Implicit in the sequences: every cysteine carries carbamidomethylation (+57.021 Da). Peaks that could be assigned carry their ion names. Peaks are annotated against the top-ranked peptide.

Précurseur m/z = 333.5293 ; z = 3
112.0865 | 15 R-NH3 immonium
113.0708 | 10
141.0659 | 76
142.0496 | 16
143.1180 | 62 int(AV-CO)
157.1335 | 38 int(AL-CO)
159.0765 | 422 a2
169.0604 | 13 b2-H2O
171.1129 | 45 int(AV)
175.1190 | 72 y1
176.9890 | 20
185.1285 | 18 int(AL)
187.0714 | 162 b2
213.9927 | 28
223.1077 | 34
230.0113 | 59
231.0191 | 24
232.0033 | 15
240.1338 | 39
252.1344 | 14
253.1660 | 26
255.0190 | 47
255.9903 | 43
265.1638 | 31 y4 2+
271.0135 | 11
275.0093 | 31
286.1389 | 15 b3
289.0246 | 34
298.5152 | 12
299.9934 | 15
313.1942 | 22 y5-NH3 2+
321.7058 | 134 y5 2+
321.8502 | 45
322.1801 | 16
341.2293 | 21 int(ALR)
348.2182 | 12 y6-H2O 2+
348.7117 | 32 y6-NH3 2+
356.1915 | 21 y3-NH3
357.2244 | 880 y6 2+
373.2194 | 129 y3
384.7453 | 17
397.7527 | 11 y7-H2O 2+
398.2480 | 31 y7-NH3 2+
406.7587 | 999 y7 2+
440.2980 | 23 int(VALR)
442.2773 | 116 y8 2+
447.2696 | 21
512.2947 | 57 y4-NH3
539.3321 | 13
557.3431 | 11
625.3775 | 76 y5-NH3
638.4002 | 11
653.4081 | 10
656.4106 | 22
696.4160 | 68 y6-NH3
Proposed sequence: DAVALRPTR (0.99)
Mods: none; Formula: C42H75N15O13; Calculated monoisotopic mass: 997.5669 Da; Precursor error: -0.8 ppm; Neutral mass: 997.566 Da

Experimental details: Origin (species): Homo sapiens. Proteolytic enzyme: trypsin. The method of fragmentation was HCD.